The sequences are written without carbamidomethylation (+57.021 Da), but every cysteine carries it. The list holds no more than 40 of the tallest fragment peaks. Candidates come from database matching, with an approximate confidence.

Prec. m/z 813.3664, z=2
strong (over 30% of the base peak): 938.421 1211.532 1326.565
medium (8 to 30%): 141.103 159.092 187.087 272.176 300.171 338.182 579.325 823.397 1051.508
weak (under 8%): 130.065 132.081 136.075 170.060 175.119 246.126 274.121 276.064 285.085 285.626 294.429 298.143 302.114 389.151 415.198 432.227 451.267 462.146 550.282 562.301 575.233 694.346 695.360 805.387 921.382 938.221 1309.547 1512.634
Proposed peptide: LWDCLDEDQIYR
Estimated confidence: 0.99
Monoisotopic mass: 1624.7192 Da | Precursor mass error: -0.6 ppm | Intensity explained: 87% | Cleavages seen: 11 of 11 | Protein: Protein regulator of cytokinesis 1-like isoform X1 (LOC113495754, A0A7E5VQA7) | Residues: 256-267 | Taxon: Trichoplusia ni | Neutral mass: 1624.718 Da | Order taken from the database: none
Assignments: 136.08 (Y immonium), 159.09 (W immonium), 175.12 (y(1)), 246.13 (internal-CL-CO), 272.18 (a(2)), 274.12 (internal-CL), 276.06 (internal-DC), 300.17 (b(2)), 302.11 (internal-WD), 338.18 (y(2)), 389.15 (internal-DCL), 415.20 (b(3)), 451.27 (y(3)), 462.15 (internal-WDC), 562.30 (y(4)-NH3), 575.23 (b(4)), 579.33 (y(4)), 694.35 (y(5)), 805.39 (y(6)-H2O), 823.40 (y(6)), 938.42 (y(7)), 1051.51 (y(8)), 1211.53 (y(9)), 1309.55 (y(10)-NH3), 1326.57 (y(10)), 1512.63 (y(11))

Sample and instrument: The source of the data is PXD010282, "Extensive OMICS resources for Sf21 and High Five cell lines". Species in the dataset: Spodoptera frugiperda and Trichoplusia ni. Digestion was done with trypsin. Fragments with a clear isotope pattern were recalculated as singly charged ions.